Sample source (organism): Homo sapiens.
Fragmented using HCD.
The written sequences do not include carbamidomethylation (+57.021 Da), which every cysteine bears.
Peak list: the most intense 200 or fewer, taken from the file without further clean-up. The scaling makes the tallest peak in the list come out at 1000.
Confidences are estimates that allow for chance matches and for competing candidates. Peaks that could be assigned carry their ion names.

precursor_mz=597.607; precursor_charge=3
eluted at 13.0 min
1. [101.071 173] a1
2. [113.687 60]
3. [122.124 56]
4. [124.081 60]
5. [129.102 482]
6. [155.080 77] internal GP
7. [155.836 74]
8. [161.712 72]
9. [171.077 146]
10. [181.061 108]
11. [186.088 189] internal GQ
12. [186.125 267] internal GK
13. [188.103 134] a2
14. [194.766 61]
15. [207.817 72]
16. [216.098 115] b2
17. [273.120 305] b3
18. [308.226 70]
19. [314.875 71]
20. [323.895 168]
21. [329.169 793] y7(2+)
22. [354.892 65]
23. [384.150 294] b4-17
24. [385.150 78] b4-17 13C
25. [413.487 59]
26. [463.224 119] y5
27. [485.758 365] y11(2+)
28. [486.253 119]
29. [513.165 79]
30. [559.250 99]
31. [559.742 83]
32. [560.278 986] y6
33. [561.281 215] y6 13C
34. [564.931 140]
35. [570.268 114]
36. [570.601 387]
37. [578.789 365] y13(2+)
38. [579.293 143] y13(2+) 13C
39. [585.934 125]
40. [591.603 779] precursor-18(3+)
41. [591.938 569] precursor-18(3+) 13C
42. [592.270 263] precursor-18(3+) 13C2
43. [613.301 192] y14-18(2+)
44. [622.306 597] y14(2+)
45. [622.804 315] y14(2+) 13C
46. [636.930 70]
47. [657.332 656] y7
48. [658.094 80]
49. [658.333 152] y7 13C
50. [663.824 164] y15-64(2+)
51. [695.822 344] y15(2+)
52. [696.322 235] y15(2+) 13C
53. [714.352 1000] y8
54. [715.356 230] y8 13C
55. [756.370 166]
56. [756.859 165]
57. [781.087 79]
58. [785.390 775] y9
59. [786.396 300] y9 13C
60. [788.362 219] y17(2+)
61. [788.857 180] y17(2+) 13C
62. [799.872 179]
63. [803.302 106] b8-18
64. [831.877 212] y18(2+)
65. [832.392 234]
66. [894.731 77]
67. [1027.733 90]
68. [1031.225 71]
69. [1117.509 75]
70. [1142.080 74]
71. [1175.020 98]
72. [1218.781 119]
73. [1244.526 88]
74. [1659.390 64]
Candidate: QSGQM[Oxidation]SGEGKAGPPGGSSR, probability 99%
Molecular formula: C69H115N25O29S
Share of listed intensity explained: 73%
Measured neutral mass: 1789.799 Da
Order not fixed by the main ion series: G7-E8, G9-K10, G15-R19